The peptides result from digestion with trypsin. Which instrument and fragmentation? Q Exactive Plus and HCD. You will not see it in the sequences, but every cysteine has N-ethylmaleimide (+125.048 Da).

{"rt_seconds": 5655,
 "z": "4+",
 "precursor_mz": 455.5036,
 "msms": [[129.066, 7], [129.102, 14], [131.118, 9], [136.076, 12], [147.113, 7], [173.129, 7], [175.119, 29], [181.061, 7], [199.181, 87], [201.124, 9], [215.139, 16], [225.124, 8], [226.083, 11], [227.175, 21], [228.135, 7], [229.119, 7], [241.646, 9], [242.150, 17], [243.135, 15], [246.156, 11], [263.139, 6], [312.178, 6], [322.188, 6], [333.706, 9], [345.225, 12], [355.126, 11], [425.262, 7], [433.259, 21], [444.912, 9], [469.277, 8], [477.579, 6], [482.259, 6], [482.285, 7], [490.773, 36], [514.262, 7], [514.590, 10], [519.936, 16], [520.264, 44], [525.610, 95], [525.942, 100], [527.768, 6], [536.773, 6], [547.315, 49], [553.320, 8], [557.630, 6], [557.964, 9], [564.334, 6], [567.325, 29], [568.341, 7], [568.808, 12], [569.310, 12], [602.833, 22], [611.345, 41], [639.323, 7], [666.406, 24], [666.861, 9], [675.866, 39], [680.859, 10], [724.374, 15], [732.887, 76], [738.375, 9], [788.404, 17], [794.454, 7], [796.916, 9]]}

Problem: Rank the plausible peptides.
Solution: {"LLQNEQIDRLNHVAR": "99%"}

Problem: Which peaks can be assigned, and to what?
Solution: 199.181 a2, 732.887 y12(2+), 547.315 y9(2+), 611.345 y10(2+), 675.866 y11(2+), 490.773 y8(2+), 175.119 y1, 602.833 y10-NH3(2+), 227.175 b2, 433.259 y7(2+), 788.404 y13-NH3(2+), 242.150 int(LQ), 724.374 y12-NH3(2+), 345.225 y3, 569.310 y14(3+), 246.156 y2, 666.861 y11-H2O(2+), 241.646 y4(2+), 201.124 int(ID-CO), 796.916 y13(2+), 469.277 b4, 229.119 int(ID), 482.285 y4, 228.135 int(LN), 482.259 y8-NH3(2+)

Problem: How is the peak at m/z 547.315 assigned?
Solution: m/z: 547.315 | Ion: y9(2+) | Description: the last 9 residues (IDRLNHVAR), charge 2+

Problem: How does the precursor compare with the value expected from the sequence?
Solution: The error is -0.4 ppm relative to the theoretical m/z of 455.5038.